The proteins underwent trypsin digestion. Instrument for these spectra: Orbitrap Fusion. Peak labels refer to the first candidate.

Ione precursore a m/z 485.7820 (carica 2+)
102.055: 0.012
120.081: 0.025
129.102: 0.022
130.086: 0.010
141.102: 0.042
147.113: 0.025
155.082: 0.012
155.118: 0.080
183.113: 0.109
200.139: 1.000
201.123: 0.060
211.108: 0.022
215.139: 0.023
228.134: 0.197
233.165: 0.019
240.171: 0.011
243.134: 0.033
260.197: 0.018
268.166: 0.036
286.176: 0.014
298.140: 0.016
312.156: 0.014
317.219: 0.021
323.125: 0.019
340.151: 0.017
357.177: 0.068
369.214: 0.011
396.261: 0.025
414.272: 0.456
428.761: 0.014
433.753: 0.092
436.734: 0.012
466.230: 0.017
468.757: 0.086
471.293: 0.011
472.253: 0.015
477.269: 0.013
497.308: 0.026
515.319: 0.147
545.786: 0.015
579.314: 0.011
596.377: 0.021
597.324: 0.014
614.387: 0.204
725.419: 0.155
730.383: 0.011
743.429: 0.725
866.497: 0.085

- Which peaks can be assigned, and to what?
  imm. E 102.06
y1-H2O 129.10
y1-NH3 130.09
y1 147.11
int. PG 155.08
int. VT-H2O 183.11
a2 200.14
int. VT 201.12
b2-NH3 211.11
int. IE-CO 215.14
b2 228.13
int. IE 243.13
y2 260.20
int. PGL 268.17
y3 317.22
b3-NH3 340.15
b3 357.18
int. TPGL 369.21
y4-H2O 396.26
y4 414.27
y8++ 428.76
parent-NH3++ 477.27
y5-H2O 497.31
y5 515.32
y6-H2O 596.38
y6 614.39
y7-H2O 725.42
y7 743.43

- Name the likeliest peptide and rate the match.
  1. NIEVTPGLK (confident)